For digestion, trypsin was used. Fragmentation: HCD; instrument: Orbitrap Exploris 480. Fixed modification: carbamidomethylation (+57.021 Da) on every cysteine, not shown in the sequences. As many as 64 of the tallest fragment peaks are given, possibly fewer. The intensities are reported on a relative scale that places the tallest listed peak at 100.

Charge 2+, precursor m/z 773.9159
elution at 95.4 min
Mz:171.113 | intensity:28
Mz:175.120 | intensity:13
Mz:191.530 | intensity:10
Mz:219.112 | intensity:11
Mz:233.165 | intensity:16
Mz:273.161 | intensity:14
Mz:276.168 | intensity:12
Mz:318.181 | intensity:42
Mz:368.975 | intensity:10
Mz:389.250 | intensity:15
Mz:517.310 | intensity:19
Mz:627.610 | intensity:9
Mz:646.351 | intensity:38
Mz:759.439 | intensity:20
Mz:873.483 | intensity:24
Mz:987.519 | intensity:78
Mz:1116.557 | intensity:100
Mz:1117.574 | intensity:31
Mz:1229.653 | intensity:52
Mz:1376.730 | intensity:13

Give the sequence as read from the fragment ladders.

Taking the precursor at m/z 773.9159 with its charge of 2+, we get a neutral mass of 1545.817 Da.

y ions in order from the C-terminus, measured from water plus a proton (19.018):
y1 175.120: +156.102 = R
y2 276.168: +101.048 = T
y3 389.250: +113.082 = L/I
y4 517.310: +128.060 = Q
y5 646.351: +129.041 = E
y6 759.439: +113.088 = L/I
y7 873.483: +114.044 = N
y8 987.519: +114.036 = N
y9 1116.557: +129.038 = E
y10 1229.653: +113.096 = L/I
y11 1376.730: +147.077 = F
Difference between MH+ and the last y ion: 170.09 = a mass that would fit A + V, or G + L/I

b-ion ladder, read starting at the N-terminus, from a single proton (1.007):
b2 171.113: +170.106 = a mass that would fit A + V, or G + L/I
b3 318.181: +147.068 = F

Reading, N- to C-terminus: <gap 170.106>FLENNLEQLTR (unresolved stretches are given as masses). L stands for leucine or isoleucine, which have the same mass.

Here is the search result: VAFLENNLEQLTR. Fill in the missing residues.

Gap 170.106 -> VA (170.106)
The peptide's calculated mass is 1545.815 Da.

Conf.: 99%
Interpreted peaks: b2+ (171.113), y1+ (175.120), internal AF (219.112), y2+ (276.168), b3+ (318.181), y3+ (389.250), y4+ (517.310), y5+ (646.351), y6+ (759.439), y7+ (873.483), y8+ (987.519), y9+ (1116.557), y10+ (1229.653), y11+ (1376.730)